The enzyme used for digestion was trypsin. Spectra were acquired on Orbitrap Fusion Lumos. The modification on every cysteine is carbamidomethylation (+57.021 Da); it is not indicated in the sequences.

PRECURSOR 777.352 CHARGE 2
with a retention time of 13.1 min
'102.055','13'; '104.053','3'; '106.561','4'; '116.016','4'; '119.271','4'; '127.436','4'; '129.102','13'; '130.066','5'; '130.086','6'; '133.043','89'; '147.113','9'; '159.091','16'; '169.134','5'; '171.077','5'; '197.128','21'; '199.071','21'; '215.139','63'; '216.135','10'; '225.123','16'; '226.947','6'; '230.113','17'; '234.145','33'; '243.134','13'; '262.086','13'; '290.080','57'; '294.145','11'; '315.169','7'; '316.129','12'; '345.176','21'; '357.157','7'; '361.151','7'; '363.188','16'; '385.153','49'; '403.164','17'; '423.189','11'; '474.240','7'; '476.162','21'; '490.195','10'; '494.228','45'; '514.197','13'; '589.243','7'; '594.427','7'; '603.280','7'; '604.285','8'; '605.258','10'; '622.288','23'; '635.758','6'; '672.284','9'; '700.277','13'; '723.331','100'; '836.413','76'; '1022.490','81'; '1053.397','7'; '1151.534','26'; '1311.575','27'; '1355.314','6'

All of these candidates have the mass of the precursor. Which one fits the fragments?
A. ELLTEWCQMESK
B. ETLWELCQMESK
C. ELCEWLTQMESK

Candidate C. The b and y ion matches total 7 for A, 5 for B and 12 for C.

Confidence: near certain
Fragment matches: y1 147.113 | y2 234.145 | y3 363.188 | y4 494.228 | y5 622.288 | y6 723.331 | y7 836.413 | y8 1022.490 | y9 1151.534 | y10 1311.575 | b2 243.134 | b3 403.164 | y1-H2O 129.102 | y1-NH3 130.086 | y2-H2O 216.135 | y3-H2O 345.176 | y5-H2O 604.285 | y5-NH3 605.258 | b2-H2O 225.123 | b3-H2O 385.153 | b4-H2O 514.197 | b5-H2O 700.277 | a1 102.055 | a2 215.139 | internal-TQ 230.113 | internal-CE-CO 262.086 | internal-CE 290.080 | internal-EW 316.129 | internal-TQM 361.151 | internal-LTQM 474.240 | internal-CEW 476.162 | internal-TQME 490.195 | internal-LCEW 589.243 | immonium M 104.053 | immonium C(cam) 133.043 | immonium W 159.091